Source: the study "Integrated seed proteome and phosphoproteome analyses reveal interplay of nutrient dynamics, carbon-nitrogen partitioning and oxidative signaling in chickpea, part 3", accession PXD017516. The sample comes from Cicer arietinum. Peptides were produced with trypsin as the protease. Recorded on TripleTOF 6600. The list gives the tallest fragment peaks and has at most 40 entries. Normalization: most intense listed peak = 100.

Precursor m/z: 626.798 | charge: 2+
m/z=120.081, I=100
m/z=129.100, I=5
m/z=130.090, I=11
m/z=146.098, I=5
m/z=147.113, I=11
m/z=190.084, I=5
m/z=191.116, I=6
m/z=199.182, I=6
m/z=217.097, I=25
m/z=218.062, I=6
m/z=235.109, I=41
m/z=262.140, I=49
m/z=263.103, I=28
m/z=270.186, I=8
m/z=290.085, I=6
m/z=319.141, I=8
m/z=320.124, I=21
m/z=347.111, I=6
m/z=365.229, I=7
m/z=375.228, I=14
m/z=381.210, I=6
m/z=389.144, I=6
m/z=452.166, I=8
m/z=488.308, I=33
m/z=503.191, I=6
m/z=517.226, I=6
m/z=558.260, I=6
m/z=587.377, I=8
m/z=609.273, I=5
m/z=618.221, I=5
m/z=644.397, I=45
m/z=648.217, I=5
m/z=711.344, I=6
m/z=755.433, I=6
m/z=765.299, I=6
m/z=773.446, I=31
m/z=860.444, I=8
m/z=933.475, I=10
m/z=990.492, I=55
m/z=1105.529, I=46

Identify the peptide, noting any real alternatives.
#1 FDGC(cam)EGVLIDK | 99%

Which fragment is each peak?
120.081 -> imm. F | 147.113 -> y1+ | 218.062 -> int. GC(cam) | 235.109 -> a2+ | 262.140 -> y2+ | 263.103 -> b2+ | 320.124 -> b3+ | 375.228 -> y3+ | 488.308 -> y4+ | 587.377 -> y5+ | 644.397 -> y6+ | 648.217 -> b6-H2O+ | 755.433 -> y7-H2O+ | 765.299 -> b7+ | 773.446 -> y7+ | 933.475 -> y8+ | 990.492 -> y9+ | 1105.529 -> y10+

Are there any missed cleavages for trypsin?
It has none.

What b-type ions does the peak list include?
b2, b3 and b7.

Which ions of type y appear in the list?
y1, y2, y3, y4, y5, y6, y7, y8, y9 and y10.